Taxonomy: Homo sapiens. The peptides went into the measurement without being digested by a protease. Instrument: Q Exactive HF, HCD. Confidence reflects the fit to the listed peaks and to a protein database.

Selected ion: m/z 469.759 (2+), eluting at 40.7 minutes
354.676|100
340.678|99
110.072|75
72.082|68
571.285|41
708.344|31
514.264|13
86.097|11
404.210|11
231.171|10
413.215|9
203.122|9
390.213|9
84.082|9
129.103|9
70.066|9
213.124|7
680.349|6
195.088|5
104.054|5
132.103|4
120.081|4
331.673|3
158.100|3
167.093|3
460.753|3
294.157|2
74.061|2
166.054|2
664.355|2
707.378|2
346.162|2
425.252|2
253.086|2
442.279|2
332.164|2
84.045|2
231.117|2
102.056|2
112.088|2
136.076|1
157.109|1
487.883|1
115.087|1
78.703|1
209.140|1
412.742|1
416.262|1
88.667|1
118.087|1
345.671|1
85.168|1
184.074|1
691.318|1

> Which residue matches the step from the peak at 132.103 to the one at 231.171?
Subtraction gives 99.068, which matches the residue mass of valine (V) (99.068).

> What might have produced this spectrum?
RELDGHVL
Confidence: 98%
Alternatives: nothing close

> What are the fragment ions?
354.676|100 [b6^2+]
340.678|99 [none]
110.072|75 [imm. H]
72.082|68 [imm. V]
571.285|41 [b5]
708.344|31 [b6]
514.264|13 [b4]
86.097|11 [imm. L/I]
404.210|11 [b7^2+]
231.171|10 [y2]
413.215|9 [none]
203.122|9 [none]
390.213|9 [none]
84.082|9 [none]
129.103|9 [none]
70.066|9 [none]
213.124|7 [none]
680.349|6 [a6]
195.088|5 [int. GH]
104.054|5 [none]
132.103|4 [y1]
120.081|4 [none]
331.673|3 [none]
158.100|3 [none]
167.093|3 [int. GH-28]
460.753|3 [p-18^2+]
294.157|2 [int. GHV]
74.061|2 [none]
166.054|2 [none]
664.355|2 [none]
707.378|2 [none]
346.162|2 [b6-17^2+]
425.252|2 [y4]
253.086|2 [none]
442.279|2 [none]
332.164|2 [none]
84.045|2 [imm. E-18]
231.117|2 [none]
102.056|2 [imm. E]
112.088|2 [imm. R-17]
136.076|1 [none]
157.109|1 [none]
487.883|1 [none]
115.087|1 [none]
78.703|1 [none]
209.140|1 [none]
412.742|1 [none]
416.262|1 [none]
88.667|1 [none]
118.087|1 [none]
345.671|1 [b6-18^2+]
85.168|1 [none]
184.074|1 [none]
691.318|1 [b6-17]